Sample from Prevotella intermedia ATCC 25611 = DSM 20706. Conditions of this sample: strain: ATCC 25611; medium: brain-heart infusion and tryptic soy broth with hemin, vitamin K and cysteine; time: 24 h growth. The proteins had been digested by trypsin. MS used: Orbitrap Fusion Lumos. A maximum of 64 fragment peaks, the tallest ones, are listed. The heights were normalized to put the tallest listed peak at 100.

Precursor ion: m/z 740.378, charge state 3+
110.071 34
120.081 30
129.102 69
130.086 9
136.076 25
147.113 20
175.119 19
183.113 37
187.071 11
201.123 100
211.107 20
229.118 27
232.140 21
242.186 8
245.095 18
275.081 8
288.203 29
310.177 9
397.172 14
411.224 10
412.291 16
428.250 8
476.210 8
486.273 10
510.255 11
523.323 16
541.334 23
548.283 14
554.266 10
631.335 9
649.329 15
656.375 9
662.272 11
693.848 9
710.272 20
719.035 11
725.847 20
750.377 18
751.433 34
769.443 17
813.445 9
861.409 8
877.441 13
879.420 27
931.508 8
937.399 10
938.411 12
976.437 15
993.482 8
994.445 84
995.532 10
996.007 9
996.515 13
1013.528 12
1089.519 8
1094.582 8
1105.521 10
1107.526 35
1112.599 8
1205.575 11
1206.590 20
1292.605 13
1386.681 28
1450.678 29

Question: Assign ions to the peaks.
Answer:
imm. H: 110.07
y(1)-H2O+: 129.10
y(1)-NH3+: 130.09
imm. Y: 136.08
y(1)+: 147.11
internal EG: 187.07
a(2)+: 201.12
b(2)-H2O+: 211.11
b(2)+: 229.12
internal LK: 242.19
internal PM(+15.99): 245.10
y(2)+: 310.18
b(4)-H2O+: 397.17
y(3)+: 411.22
internal GLKI: 412.29
internal EGLK: 428.25
internal KIPM(+15.99): 486.27
b(5)-H2O+: 510.26
y(4)+: 548.28
y(9)++: 554.27
y(5)+: 649.33
y(12)-CH4SO++: 693.85
y(12)++: 725.85
y(6)+: 750.38
b(7)-H2O+: 751.43
b(7)+: 769.44
y(7)-H2O+: 861.41
y(7)+: 879.42
y(8)-H2O+: 976.44
y(8)+: 994.45
b(9)-H2O+: 995.53
y(17)++: 996.01
b(9)-NH3+: 996.52
b(9)+: 1013.53
y(9)-H2O+: 1089.52
b(10)-H2O+: 1094.58
y(9)+: 1107.53
b(10)+: 1112.60
y(10)+: 1206.59
y(12)-CH4SO+: 1386.68
y(12)+: 1450.68

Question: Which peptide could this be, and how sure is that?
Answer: EVEGLKIPM(+15.99)VLDETTHTYK (confidence 99%)

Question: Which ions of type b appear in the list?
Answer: b2, b7, b9 and b10.